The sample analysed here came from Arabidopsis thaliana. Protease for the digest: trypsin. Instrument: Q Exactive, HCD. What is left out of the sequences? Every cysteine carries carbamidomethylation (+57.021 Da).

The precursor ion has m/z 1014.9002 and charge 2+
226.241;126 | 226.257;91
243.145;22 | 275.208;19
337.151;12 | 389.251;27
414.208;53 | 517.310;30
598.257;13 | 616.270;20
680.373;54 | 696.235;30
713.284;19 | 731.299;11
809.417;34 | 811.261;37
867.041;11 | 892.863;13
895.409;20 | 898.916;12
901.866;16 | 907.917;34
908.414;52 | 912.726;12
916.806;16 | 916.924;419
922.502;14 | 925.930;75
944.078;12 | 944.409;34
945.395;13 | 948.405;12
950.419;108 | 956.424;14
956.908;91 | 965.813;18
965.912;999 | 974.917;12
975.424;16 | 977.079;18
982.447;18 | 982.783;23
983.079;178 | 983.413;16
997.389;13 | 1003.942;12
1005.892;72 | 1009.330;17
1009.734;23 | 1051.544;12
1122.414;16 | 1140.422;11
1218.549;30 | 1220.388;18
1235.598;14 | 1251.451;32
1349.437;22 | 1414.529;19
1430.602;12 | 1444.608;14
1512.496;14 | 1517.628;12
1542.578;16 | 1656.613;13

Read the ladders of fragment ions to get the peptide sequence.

The precursor appears at m/z 1014.9002 with charge 2+; its neutral mass is 2027.786 Da.

y series, reading in from the C-terminus, initial value water plus a proton (19.018):
y2 275.208: +256.190 = perhaps K + K
y3 389.251: +114.043 = N
y4 517.310: +128.059 = Q
y5 680.373: +163.063 = Y
y6 809.417: +129.044 = E
y7 922.502: +113.085 = L/I
y8 1051.544: +129.042 = E
y9 1218.549: +167.005 = S(+79.97)
From the last y ion to the intact peptide (MH+): 810.24 = an open gap

We read the b series from the N-terminus, starting from a proton (1.007):
b(n) 414.208: +413.201 = an open gap
b(n) 696.235: +282.027 = an open gap
b(n) 811.261: +115.026 = D
b(n) 1220.388: +409.127 = an open gap
b(n) 1349.437: +129.049 = E
b(n) 1512.496: +163.059 = Y

The steps fix <413.201><282.027>DS(ph)ELEYQN<256.190>, where a mass stands for residues that they leave open. Read L as L or I.

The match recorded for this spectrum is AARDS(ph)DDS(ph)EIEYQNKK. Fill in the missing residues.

The gap of 413.201 is AARD, calculated 413.202.
The gap of 282.027 is S(ph)D, calculated 282.025.
The gap of 256.190 is KK, calculated 256.190.
Peptide mass: 2027.787 Da (calculated).

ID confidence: high
Assignments:
243.145: NK internal
275.208: y2
389.251: y3
414.208: b4
517.310: y4
598.257: b6-98
680.373: y5
696.235: b6
713.284: b7-98
809.417: y6
811.261: b7
892.863: b15-98(2+)
922.502: y7
965.912: p-98(2+)
1005.892: p-18(2+)
1009.330: b9-98
1051.544: y8
1122.414: b10-98
1218.549: y9
1220.388: b10
1235.598: y10-98
1251.451: b11-98
1349.437: b11
1414.529: b12-98
1512.496: b12
1517.628: y12-98
1542.578: b13-98
1656.613: b14-98